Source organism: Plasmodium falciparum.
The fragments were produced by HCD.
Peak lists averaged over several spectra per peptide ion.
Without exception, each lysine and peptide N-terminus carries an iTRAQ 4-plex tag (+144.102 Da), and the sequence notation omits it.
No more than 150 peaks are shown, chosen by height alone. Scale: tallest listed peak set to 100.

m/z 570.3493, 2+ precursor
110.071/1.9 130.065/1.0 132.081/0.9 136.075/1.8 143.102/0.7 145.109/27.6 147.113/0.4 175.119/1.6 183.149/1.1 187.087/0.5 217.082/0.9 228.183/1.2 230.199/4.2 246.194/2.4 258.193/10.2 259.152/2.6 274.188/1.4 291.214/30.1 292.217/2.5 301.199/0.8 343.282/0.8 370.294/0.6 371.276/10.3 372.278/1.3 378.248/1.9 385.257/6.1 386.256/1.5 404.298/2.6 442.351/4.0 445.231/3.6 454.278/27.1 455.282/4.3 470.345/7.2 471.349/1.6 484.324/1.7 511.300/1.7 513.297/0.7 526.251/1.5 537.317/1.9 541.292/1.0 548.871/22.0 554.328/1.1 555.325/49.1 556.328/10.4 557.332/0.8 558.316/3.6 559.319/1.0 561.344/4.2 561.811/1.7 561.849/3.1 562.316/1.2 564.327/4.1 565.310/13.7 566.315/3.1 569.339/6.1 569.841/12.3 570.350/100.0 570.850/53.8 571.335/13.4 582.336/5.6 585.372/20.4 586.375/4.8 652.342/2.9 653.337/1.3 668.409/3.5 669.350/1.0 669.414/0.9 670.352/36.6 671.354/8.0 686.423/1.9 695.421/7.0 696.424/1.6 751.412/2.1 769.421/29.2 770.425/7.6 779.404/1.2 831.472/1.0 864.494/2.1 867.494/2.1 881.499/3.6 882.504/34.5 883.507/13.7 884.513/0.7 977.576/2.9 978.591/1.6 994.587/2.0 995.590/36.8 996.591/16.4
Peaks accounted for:
- 291.214: y1 +K
- 454.278: y2 +Y
- 555.325: y3 +T
- 670.352: y4 +D
- 769.421: y5 +V
- 882.504: y6 +L
- 258.193: b1 +L
- 371.276: b2 +L
- 470.345: b3 +V
- 585.372: b4 +D
- 686.423: b5 +T
- 274.188: y1-17
- 537.317: y3-18
- 652.342: y4-18
- 751.412: y5-18
- 864.494: y6-18
- 668.409: b5-18
- 831.472: b6-18
- 230.199: a1
- 343.282: a2
- 442.351: a3
- 561.344: precursor-18^2+
- 570.350: precursor^2+
- 217.082: int. DT
- 136.075: imm Y
- 145.109: cleaved tag
- 292.217: y1 M+1
- 372.278: b2 M+1
- 455.282: y2 M+1
- 471.349: b3 M+1
- 556.328: y3 M+1
- 557.332: y3 M+2
- 561.849: precursor-18^2+ M+1
- 570.850: precursor^2+ M+1
- 586.375: b4 M+1
- 653.337: y4-18 M+1
- 669.414: b5-18 M+1
- 671.354: y4 M+1
- 770.425: y5 M+1
- 883.507: y6 M+1
- 884.513: y6 M+2
Rank 1: LLVDTYK
Match probability: 99%
Alternatives: none close
Calculated mass: 1138.6841 Da; Matched intensity: 72%; Order taken from the database: none